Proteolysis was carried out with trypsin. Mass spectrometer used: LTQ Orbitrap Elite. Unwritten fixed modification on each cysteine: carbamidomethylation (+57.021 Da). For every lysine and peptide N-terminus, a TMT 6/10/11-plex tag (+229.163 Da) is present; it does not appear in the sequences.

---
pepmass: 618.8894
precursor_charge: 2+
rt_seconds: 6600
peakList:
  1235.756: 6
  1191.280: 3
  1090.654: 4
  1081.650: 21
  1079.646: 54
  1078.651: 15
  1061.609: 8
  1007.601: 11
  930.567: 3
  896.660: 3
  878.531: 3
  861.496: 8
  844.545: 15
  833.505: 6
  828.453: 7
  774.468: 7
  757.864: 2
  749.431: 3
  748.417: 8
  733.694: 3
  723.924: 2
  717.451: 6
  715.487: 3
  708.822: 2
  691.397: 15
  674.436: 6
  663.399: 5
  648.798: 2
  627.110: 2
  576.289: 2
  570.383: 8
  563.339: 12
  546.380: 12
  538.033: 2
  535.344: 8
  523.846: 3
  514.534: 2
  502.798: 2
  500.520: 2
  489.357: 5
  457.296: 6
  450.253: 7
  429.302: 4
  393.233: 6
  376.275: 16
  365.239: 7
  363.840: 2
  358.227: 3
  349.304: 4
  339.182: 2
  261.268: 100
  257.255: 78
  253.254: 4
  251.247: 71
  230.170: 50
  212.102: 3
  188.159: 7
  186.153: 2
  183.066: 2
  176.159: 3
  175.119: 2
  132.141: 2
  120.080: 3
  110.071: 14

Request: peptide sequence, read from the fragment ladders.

The neutral mass of the precursor (m/z 618.8894, 2+) is 1235.764 Da.

The y series goes from the C-terminus, and its starting value is water plus a proton (19.018):
y1 376.275: +357.257 = K(+229.16)
y2 489.357: +113.082 = L/I
y3 546.380: +57.023 = G
y4 674.436: +128.056 = Q
y6 844.545: +170.109 = a gap that fits A + V, or G + L/I (order open)
Mass difference, last y ion to MH+: 392.23 = Y with the terminal +229.16

Reading the b ions from the N-terminus, with a proton (1.007) as the start:
b1 393.233: +392.226 = Y with the terminal +229.16
b2 450.253: +57.020 = G
b3 563.339: +113.086 = L/I
b4 691.397: +128.058 = Q
b5 748.417: +57.020 = G
b6 861.496: +113.079 = L/I
Between the last b ion and the whole peptide (MH+ - H2O): 357.26 = K(+229.16)

The matching peptide is YGLQGLK; 1235.764 Da is its calculated mass. Note that the steps do not separate L from I.

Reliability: high
Interpreted peaks: cleaved tag (230.170), a1 (365.239), y1 (376.275), b1 (393.233), b2 (450.253), y2 (489.357), a3 (535.344), y3 (546.380), b3 (563.339), a4 (663.399), y4 (674.436), b4 (691.397), b5 (748.417), a6 (833.505), y6 (844.545), b6 (861.496)